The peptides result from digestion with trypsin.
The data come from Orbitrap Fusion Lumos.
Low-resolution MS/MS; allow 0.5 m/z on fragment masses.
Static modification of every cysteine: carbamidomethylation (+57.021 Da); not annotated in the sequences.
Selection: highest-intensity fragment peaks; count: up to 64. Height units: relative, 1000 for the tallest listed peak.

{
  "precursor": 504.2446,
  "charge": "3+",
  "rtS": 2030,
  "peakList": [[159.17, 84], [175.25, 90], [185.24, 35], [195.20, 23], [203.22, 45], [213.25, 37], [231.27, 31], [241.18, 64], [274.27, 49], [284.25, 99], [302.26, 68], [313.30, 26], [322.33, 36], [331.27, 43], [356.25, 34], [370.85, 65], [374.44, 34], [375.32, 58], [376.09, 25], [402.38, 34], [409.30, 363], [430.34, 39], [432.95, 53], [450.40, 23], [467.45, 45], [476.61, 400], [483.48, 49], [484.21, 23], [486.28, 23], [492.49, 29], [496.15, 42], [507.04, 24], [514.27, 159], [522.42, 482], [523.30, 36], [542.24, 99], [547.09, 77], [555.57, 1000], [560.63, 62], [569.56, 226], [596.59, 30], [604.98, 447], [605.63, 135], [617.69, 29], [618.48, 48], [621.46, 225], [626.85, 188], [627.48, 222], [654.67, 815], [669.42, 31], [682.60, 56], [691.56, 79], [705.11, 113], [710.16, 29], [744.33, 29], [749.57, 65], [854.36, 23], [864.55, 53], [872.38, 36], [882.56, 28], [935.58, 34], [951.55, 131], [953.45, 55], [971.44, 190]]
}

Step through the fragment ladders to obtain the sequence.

The precursor sits at m/z 504.2446 with charge 3+, so the neutral mass is 1509.712 Da.

Start at 19.018 (water plus a proton) and follow the y series from the C-terminus:
y1 175.25: +156.23 = R
y2 322.33: +147.08 = F
y3 409.30: +86.97 = S
y4 522.42: +113.12 = L/I
y5 621.46: +99.04 = V
y6 749.57: +128.11 = K/Q
y7 864.55: +114.98 = D
y8 951.55: +87.00 = S
From the last y ion up to MH+: 559.17 = an unassigned stretch

These steps get as far as {559.17}SD(K/Q)VLSFR, leaving the gaps open. Mass does not tell L from I, so L stands for either.

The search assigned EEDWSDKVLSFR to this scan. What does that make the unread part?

The gap of 559.17 is EEDW, calculated 559.191.
Peptide mass: 1509.710 Da (calculated).

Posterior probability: 99%
Fragment assignments: 175.25 -> y1; 322.33 -> y2; 409.30 -> y3; 522.42 -> y4; 621.46 -> y5; 749.57 -> y6; 375.32 -> y6²⁺; 864.55 -> y7; 432.95 -> y7²⁺; 951.55 -> y8; 476.61 -> y8²⁺; 569.56 -> y9²⁺; 626.85 -> y10²⁺; 691.56 -> y11²⁺; 241.18 -> b2-H2O; 356.25 -> b3-H2O; 542.24 -> b4-H2O; 744.33 -> b6-H2O; 872.38 -> b7-H2O; 971.44 -> b8-H2O; 231.27 -> a2; 159.17 -> W immonium; 523.30 -> y4 isotope